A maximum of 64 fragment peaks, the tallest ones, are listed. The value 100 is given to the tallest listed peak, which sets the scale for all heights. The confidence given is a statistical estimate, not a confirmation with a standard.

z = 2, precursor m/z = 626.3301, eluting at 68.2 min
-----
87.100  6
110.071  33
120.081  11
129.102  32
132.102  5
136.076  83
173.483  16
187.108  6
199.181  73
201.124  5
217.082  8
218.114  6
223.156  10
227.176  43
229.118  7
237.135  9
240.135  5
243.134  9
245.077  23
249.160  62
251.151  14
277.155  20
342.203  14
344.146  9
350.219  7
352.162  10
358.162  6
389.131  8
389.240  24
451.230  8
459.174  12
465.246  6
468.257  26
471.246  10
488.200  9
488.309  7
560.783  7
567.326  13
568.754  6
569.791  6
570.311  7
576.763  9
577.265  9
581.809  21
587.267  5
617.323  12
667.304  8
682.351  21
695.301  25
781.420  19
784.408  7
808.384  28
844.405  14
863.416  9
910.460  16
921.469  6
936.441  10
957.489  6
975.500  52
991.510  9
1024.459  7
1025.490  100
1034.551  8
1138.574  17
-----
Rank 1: ILDEVDVHIQA (90%)
Monoisotopic mass: 1250.6507 Da | Precursor mass error: -4.0 ppm | Explained intensity: 55% | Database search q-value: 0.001 | From protein: Vacuolar protein sorting-associated protein 52 homolog (VPS52, Q8N1B4) | Residues: 53-63 | Species: Homo sapiens | Observed mass: 1250.646 Da | Residues the ladder does not order: none
Labelled peaks: 218.114 is y2 | 468.257 is y4 | 567.326 is y5 | 682.351 is y6 | 781.420 is y7 | 910.460 is y8 | 1025.490 is y9 | 1138.574 is y10 | 569.791 is y10^2 | 227.176 is b2 | 342.203 is b3 | 471.246 is b4 | 570.311 is b5 | 784.408 is b7 | 921.469 is b8 | 1034.551 is b9 | 581.809 is b10^2 | 451.230 is y4-NH3 | 560.783 is y10-H2O^2 | 199.181 is a2 | 617.323 is prec-H2O^2 | 201.124 is int(LD-CO) | 217.082 is int(DE-CO) | 223.156 is int(HI-CO) | 229.118 is int(LD) | 237.135 is int(VH) | 245.077 is int(DE) | 251.151 is int(HI) | 344.146 is int(DEV) | 350.219 is int(VHI) | 352.162 is int(DVH) | 358.162 is int(LDE) | 459.174 is int(DEVD) | 465.246 is int(DVHI) | 110.071 is H immonium

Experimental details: Species: Homo sapiens. Experimental condition: run type: fraction series; strain: SK-N-MC expressing HLA-A*02:01; material: cells; health: Ewing sarcoma; treatment: interferon gamma; dose: 100 IU/mL; time: 24 h; extract: HLA class I peptides (bb7.2 immunoprecipitation); fraction: 1. Data were acquired on peptides that had not been treated with a protease. Data were collected with HCD fragmentation on Orbitrap Fusion.